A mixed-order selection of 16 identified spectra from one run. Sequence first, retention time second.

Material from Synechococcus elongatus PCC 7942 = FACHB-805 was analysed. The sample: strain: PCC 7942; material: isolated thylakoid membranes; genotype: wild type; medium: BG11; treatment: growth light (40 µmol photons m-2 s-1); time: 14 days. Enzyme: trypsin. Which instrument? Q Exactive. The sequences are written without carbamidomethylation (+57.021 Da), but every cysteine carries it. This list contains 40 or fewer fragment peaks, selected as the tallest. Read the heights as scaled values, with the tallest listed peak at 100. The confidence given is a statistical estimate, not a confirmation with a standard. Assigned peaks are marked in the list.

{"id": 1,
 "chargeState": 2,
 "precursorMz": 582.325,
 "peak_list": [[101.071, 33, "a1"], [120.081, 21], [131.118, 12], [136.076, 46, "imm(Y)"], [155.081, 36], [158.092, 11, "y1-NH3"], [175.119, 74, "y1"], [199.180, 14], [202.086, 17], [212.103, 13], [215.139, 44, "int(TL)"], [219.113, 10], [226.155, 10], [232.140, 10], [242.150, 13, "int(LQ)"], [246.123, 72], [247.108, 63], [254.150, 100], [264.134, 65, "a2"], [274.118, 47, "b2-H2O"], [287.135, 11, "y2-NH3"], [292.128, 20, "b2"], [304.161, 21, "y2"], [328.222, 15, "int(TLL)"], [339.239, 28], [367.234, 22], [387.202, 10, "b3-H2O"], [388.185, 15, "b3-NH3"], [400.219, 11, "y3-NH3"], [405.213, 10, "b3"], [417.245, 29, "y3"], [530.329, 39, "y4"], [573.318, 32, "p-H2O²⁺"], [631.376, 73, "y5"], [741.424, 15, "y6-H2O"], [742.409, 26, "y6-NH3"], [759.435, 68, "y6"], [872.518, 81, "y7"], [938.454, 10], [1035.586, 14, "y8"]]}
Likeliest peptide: QYLQTLLER
Conf.: confident
tR = 51.3 min

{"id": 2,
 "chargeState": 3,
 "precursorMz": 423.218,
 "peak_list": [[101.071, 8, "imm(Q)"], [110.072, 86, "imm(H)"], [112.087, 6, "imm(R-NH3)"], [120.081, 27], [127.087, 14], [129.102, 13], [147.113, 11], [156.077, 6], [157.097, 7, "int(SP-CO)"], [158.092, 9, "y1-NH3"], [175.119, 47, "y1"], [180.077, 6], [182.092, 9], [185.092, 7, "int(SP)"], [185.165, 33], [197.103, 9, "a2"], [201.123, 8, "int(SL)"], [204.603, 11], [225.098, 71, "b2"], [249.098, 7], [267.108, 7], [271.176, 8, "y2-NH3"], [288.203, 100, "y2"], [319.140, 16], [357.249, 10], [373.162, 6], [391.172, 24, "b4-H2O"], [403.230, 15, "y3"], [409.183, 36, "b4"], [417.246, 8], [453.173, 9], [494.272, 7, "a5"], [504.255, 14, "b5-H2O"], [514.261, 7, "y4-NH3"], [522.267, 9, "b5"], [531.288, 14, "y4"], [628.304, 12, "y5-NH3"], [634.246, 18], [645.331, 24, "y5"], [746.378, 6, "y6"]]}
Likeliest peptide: HSPSLTNQDLR
Conf.: confident
tR = 27.0 min

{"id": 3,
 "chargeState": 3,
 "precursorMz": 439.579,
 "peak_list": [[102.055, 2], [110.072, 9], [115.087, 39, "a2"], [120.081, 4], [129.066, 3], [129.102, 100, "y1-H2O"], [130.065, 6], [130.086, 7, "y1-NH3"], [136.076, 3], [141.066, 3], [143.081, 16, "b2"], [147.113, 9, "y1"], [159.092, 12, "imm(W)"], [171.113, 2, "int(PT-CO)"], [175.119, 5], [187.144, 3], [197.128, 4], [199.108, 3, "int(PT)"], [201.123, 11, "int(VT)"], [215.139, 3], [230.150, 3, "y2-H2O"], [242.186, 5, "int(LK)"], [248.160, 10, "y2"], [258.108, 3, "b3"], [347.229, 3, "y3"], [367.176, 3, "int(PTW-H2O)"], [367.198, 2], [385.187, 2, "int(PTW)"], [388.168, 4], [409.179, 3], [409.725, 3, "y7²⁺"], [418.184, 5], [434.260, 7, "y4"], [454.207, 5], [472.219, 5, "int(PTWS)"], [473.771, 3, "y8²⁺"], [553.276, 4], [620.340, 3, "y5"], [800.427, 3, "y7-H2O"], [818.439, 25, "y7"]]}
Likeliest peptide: AADLKPTWSVTK
Conf.: confident
tR = 36.5 min

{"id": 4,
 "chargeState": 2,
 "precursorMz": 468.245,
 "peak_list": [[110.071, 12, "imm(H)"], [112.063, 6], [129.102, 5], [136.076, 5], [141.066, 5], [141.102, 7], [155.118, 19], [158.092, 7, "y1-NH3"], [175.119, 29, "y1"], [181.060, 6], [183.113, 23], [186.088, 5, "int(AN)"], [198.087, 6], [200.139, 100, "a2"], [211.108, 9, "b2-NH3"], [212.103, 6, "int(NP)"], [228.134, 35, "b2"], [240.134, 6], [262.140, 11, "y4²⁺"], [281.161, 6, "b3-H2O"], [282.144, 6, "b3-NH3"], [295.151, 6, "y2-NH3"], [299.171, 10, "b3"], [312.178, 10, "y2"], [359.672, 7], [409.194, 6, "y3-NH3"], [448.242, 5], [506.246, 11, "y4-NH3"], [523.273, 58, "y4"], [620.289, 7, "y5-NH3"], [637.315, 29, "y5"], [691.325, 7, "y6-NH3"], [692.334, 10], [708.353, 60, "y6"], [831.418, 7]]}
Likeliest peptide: NLANPNHR
Conf.: confident
tR = 19.2 min

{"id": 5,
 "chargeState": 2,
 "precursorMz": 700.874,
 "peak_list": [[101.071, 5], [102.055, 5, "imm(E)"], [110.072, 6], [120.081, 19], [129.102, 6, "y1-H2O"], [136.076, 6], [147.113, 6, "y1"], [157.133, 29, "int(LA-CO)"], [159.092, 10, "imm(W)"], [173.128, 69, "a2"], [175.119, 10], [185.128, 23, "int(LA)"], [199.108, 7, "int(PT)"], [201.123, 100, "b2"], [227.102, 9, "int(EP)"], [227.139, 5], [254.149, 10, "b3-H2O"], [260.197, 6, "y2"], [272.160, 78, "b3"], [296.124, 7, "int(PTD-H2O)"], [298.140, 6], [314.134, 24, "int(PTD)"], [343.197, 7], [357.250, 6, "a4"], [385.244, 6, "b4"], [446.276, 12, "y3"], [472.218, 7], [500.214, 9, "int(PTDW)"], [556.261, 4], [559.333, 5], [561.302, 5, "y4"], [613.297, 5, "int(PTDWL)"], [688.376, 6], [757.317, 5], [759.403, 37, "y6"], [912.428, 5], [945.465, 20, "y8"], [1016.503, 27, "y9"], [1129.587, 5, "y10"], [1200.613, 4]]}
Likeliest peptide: SLAIAGEPTDWLK
Conf.: confident
tR = 59.9 min

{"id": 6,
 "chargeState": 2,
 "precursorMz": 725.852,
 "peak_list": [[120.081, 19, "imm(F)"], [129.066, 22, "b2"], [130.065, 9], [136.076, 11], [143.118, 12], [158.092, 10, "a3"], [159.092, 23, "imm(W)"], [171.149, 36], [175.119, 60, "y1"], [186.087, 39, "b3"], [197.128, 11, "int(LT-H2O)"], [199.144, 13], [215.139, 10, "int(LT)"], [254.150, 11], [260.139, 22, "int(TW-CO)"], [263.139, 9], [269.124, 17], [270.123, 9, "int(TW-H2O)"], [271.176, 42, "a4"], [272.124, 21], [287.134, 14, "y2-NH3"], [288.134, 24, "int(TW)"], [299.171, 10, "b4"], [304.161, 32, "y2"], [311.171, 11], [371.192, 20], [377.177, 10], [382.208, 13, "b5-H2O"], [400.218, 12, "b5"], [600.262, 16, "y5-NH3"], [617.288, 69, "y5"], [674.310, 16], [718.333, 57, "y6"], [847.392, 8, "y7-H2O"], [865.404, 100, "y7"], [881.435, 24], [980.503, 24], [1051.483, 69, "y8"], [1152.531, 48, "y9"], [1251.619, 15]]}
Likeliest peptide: AGGLTWFTPSEER
Conf.: confident
tR = 54.5 min

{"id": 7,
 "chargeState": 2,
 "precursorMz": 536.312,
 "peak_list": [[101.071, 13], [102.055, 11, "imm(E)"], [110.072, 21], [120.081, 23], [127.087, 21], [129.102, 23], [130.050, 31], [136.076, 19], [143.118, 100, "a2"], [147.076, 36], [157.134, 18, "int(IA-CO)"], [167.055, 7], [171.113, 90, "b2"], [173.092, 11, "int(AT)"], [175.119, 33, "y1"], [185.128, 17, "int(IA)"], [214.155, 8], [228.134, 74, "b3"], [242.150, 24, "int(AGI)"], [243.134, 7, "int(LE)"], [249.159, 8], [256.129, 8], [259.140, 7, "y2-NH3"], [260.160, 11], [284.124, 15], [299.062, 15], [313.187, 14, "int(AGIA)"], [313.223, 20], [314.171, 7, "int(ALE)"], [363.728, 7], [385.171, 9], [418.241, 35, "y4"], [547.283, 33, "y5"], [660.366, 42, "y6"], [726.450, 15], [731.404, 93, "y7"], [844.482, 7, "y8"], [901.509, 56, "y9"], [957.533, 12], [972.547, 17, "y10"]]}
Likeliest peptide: VAGIALEAATR
Conf.: confident
tR = 40.8 min

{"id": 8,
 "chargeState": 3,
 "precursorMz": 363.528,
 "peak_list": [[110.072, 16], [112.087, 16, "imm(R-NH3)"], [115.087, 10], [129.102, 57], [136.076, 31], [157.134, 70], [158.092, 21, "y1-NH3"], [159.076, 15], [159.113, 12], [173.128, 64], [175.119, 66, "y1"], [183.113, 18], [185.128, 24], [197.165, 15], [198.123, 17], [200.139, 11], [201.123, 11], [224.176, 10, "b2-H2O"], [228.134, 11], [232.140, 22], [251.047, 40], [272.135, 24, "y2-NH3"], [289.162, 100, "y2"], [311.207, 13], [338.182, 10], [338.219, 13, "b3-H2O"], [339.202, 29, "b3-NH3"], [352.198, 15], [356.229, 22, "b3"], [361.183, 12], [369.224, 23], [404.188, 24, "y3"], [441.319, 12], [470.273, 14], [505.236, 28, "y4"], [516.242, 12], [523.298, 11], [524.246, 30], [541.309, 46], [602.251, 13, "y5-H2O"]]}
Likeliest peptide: KINIDTDNR
Conf.: confident
tR = 22.9 min

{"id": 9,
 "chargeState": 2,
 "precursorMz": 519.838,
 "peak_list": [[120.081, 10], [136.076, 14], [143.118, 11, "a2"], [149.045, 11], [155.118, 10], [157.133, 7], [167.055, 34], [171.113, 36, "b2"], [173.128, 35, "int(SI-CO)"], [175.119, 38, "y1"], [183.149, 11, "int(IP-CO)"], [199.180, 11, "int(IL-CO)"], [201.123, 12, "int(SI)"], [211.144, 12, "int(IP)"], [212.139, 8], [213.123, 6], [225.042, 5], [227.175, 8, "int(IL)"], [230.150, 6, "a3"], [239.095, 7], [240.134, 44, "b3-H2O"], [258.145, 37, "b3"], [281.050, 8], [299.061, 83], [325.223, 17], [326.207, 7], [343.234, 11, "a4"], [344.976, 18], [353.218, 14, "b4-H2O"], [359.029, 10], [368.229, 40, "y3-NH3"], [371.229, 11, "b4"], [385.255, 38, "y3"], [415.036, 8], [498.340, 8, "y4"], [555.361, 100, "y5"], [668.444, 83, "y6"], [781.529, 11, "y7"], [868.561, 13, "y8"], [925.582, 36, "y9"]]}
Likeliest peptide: IGSILGIPLR
Conf.: confident
tR = 60.3 min

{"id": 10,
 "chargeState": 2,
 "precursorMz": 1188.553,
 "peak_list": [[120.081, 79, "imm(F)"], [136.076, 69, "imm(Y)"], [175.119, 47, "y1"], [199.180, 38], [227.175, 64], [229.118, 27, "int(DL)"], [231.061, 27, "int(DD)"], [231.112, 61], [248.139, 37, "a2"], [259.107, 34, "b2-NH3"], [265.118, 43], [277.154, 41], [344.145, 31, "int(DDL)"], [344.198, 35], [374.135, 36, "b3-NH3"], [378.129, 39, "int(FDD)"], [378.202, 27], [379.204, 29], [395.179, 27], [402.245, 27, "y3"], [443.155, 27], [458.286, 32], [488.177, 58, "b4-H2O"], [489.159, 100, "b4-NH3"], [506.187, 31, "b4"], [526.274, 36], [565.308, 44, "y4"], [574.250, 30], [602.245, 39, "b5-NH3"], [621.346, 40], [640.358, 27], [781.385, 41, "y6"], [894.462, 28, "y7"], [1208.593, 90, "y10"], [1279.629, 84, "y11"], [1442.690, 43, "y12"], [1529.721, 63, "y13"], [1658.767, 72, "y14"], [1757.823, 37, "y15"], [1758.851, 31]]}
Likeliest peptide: QFDDLVESYAGQELSEYNLR
Conf.: confident
tR = 71.0 min

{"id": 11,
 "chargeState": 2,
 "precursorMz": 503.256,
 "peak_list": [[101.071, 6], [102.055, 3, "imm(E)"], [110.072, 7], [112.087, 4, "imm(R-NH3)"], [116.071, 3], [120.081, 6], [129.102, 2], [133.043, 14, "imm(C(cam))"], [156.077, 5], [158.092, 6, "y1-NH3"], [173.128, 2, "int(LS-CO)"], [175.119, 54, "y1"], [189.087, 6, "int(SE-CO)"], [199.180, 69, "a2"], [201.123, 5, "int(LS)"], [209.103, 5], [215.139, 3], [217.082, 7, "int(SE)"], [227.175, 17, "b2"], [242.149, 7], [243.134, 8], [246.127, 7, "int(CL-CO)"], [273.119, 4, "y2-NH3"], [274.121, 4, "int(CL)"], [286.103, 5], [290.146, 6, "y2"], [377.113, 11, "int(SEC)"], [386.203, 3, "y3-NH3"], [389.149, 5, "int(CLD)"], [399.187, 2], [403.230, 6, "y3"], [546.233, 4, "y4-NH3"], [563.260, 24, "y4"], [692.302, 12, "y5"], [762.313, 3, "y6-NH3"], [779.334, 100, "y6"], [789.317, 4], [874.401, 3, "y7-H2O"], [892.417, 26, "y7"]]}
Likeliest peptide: ILSECLDR
Conf.: confident
tR = 34.4 min

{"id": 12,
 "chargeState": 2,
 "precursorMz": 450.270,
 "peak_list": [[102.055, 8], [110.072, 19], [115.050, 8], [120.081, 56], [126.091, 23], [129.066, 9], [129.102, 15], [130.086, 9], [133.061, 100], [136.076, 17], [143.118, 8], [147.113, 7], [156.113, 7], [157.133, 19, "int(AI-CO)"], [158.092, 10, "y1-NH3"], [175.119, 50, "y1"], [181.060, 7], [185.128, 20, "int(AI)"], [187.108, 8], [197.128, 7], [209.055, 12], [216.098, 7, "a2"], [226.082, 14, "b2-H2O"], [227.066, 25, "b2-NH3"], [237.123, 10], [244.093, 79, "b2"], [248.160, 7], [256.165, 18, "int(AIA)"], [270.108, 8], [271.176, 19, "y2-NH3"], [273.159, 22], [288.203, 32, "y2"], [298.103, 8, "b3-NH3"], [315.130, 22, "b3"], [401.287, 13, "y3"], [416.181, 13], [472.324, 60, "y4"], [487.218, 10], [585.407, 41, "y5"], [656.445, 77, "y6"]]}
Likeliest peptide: DQAIAIIR
Conf.: confident
tR = 42.0 min

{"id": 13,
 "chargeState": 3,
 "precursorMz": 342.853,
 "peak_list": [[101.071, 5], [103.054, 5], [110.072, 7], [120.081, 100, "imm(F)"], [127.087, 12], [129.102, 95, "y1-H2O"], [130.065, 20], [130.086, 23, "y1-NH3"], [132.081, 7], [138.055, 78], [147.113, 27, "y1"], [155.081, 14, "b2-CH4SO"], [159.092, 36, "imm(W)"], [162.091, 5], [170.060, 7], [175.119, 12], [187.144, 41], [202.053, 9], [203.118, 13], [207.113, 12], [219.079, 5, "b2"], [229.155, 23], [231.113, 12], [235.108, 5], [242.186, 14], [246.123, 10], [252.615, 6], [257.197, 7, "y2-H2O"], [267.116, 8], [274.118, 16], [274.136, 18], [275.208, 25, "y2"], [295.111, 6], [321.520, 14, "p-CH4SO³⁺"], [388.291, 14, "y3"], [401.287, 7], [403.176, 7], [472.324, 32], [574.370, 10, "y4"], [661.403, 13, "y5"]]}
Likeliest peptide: AM[Oxidation]FSWLKK
Conf.: confident
tR = 40.8 min

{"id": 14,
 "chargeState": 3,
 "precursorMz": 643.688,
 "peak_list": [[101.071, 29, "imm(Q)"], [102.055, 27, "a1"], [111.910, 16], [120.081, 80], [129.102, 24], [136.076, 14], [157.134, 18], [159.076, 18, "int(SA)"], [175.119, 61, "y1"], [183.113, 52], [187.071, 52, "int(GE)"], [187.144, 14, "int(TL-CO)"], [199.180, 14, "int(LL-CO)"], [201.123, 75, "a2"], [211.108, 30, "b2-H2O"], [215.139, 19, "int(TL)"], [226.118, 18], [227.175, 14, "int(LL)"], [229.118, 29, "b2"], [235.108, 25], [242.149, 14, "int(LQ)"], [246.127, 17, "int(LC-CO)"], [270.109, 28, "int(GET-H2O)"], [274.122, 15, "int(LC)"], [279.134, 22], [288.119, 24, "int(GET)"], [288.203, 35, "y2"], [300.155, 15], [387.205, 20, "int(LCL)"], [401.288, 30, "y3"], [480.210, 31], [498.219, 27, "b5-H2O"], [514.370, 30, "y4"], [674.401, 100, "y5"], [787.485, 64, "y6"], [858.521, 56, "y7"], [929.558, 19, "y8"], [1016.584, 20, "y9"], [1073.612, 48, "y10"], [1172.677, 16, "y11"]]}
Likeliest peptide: EVGETLQVGSAALCLLIR
Conf.: confident
tR = 74.1 min

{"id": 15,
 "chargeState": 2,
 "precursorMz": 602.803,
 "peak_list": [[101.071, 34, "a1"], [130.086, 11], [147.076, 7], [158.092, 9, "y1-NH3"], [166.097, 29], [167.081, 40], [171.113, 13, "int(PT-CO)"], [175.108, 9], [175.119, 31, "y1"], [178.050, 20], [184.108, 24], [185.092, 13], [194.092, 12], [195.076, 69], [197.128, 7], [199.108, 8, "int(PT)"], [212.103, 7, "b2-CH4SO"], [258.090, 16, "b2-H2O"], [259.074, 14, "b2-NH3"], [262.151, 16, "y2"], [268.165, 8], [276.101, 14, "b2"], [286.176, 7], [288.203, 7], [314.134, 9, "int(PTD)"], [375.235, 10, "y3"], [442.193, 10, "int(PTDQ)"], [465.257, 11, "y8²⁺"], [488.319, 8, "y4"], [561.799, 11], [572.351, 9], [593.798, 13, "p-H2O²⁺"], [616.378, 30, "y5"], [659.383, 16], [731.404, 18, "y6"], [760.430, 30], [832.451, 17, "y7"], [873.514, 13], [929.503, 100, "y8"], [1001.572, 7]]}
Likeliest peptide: QM[Oxidation]PTDQLISR
Conf.: confident
tR = 33.1 min

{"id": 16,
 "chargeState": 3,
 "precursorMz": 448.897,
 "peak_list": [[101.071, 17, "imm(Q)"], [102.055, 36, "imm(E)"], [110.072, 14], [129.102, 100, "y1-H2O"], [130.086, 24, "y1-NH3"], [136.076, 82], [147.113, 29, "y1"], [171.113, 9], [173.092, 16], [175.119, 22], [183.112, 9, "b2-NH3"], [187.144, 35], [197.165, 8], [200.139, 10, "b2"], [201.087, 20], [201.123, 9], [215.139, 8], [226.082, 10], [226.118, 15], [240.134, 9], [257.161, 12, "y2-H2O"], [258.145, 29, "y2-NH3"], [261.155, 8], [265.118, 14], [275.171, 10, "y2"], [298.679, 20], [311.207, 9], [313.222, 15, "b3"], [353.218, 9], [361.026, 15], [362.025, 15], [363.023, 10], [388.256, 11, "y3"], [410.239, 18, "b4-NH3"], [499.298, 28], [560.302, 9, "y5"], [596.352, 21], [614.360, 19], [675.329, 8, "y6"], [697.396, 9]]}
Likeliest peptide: KALNENDGDLQK
Conf.: confident
tR = 22.1 min